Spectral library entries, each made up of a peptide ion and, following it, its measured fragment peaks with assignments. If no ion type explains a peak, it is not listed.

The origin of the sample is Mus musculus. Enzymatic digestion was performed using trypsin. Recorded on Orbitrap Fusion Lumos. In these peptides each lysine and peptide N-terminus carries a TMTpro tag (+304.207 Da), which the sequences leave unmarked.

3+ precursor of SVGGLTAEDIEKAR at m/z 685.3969
  175.118;94 y1
  305.214;96 whole tag
  392.246;60 b1
  491.314;36 b2
  518.308;22 y6^2
  605.357;53 b4
  678.460;32 y3
  679.723;28 parent-NH3^3
  718.442;45 b5
  819.482;23 b6
  920.583;100 y5
  1134.595;55 b9
  1235.685;27 y8
  1336.737;36 y9
  1563.857;26 y12
  1662.941;23 y13
Chance of being right: 99%

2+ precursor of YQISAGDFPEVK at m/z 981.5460
  120.081;8 imm(F)
  136.075;5 imm(Y)
  227.103;9 int. PE
  305.214;38 whole tag
  374.171;5 int. FPE
  440.282;19 a1
  451.320;68 y1
  468.278;55 b1
  550.388;32 y2
  568.343;11 a2
  596.337;77 b2
  679.432;7 y3
  681.426;23 a3
  709.421;37 b3
  776.484;100 y4
  778.439;9 b4-H2O
  796.453;33 b4
  839.491;7 a5
  849.482;7 b5-H2O
  867.488;25 b5
  923.553;53 y5
  1039.540;77 b7
  1095.598;18 y7
  1158.612;11 a8
  1166.633;6 y8
  1186.606;28 b8
  1253.667;21 y9
  1366.755;9 y10
  1412.698;12 b10
  1494.806;5 y11
Chance of being right: 99%

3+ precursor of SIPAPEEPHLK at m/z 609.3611
  110.071;14 imm(H)
  199.107;13 int. PE-CO
  207.123;21 int. PH-CO
  227.102;20 int. PE
  235.118;49 int. PH
  251.150;6 int. HL
  305.214;28 whole tag
  356.144;25 int. PEE
  392.245;39 b1
  451.319;94 y1
  477.334;14 a2
  487.319;14 b2-H2O
  505.329;94 b2
  524.234;11 int. PAPEE
  564.403;100 y2
  645.424;18 a4
  673.418;92 b4
  701.461;74 y3
  798.513;92 y4
  899.513;21 b6
  1000.563;7 a7
  1028.555;38 b7
  1153.651;32 y7
  1262.665;10 b9
  1321.740;27 y9
Chance of being right: 99%

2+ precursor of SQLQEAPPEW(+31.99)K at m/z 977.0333
  305.214;10 whole tag
  364.250;3 a1
  392.246;15 b1
  451.319;14 y1
  492.310;4 a2
  502.294;4 b2-H2O
  520.305;24 b2
  542.226;3 int. PPEW(+31.99)
  605.393;7 a3
  633.389;22 b3
  652.363;7 y2-NH3
  669.388;10 y2
  733.451;4 a4
  761.446;25 b4
  798.428;5 y3
  862.493;8 a5
  890.488;44 b5
  895.483;24 y4
  933.531;7 a6
  944.504;4 b6-NH3
  961.525;38 b6
  968.520;3 parent-NH3^2
  992.535;100 y5
  1063.572;15 y6
  1192.620;4 y7
  1320.670;2 y8
Chance of being right: 90%